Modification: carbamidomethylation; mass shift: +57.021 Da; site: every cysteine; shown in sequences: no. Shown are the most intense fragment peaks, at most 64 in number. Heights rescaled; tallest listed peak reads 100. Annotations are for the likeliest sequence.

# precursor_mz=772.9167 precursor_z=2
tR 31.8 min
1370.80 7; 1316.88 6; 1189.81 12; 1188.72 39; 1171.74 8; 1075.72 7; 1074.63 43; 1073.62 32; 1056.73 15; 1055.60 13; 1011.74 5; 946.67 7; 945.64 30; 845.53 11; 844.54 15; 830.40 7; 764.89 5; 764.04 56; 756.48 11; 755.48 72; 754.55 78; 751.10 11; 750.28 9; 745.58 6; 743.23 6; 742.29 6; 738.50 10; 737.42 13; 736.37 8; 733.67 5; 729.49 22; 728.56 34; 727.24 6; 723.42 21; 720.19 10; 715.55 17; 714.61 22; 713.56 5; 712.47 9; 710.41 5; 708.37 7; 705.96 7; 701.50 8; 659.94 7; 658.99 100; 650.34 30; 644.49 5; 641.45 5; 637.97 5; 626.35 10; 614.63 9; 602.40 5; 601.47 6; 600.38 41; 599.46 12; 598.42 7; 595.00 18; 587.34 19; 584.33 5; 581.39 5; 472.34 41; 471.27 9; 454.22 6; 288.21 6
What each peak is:
288.21,y2 +IR
472.34,y4 +AL
587.34,y5 +D
715.55,y6 +K
844.54,y7 +E
945.64,y8 +T
1074.63,y9 +E
1188.72,y10 +N
595.00,y10²⁺
1316.88,y11 +K
658.99,y11²⁺
723.42,y12²⁺ +E
471.27,b4
600.38,b5 +E
701.50,b6 +T
830.40,b7 +E
1073.62,b9 +KD
1370.80,b12 +ALI
1171.74,y10-NH3
714.61,y12-H2O²⁺
454.22,b4-NH3
1055.60,b9-H2O
764.04,prec-H2O²⁺
601.47,b5 iso1
946.67,y8 iso1
1075.72,y9 iso1
1189.81,y10 iso1
Likeliest peptide: VEKNETEKDALIR (almost certain, 99%)
Mods: none
Molecular formula: C65H113N19O24
Bonds covered: 11 of 12
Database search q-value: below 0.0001
Taxon: Staphylococcus aureus
Observed mass: 1543.819 Da
Residues whose order the peaks leave open: A10-L11

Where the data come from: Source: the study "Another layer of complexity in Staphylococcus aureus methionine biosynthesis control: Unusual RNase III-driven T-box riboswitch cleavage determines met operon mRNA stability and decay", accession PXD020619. The sample comes from Staphylococcus aureus subsp. aureus str. Newman. Cleavage enzyme: trypsin. Fragmentation by CID. Fragments were measured at unit resolution, so match them within 0.5 m/z.